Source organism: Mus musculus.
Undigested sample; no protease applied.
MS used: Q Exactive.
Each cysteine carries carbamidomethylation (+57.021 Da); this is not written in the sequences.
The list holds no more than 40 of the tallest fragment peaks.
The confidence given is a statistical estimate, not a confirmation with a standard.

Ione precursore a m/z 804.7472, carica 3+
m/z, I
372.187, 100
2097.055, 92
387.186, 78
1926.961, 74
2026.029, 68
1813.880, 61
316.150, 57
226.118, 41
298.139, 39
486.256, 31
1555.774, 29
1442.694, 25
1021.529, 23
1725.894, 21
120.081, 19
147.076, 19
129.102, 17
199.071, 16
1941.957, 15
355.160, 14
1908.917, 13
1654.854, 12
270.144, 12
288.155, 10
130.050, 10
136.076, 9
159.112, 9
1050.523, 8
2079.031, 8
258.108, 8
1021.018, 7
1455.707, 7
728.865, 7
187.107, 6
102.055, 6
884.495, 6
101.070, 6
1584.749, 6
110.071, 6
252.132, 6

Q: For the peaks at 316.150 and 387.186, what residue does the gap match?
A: It works out to 71.036, which fits alanine (A) (residue mass 71.037).

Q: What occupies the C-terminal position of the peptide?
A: The residue is glutamine (Q).

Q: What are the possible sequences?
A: [Acetyl]-SSVAVLTQESFAEHRSGLVPQQ, high

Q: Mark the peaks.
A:
- y1, 147.08
- y3, 372.19
- y8, 884.50
- y16, 1813.88
- y17, 1926.96
- y18, 2026.03
- y19, 2097.06
- b1, 130.05
- b3, 316.15
- b4, 387.19
- b5, 486.26
- b18, 1941.96
- b19²⁺, 1021.02
- y2-NH3, 258.11
- y3-NH3, 355.16
- b2-H2O, 199.07
- b3-H2O, 298.14
- a1, 102.06
- a3, 288.16
- int SV-CO, 159.11
- int SV, 187.11
- int PQ, 226.12
- Q immonium, 101.07
- H immonium, 110.07
- F immonium, 120.08

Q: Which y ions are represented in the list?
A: y1, y3, y8, y16, y17, y18 and y19.

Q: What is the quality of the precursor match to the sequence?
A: Using the theoretical m/z of 804.7433, one obtains an error of +4.8 ppm.

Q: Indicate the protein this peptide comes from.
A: Vigilin (Hdlbp, Q8VDJ3), residues 2 to 23.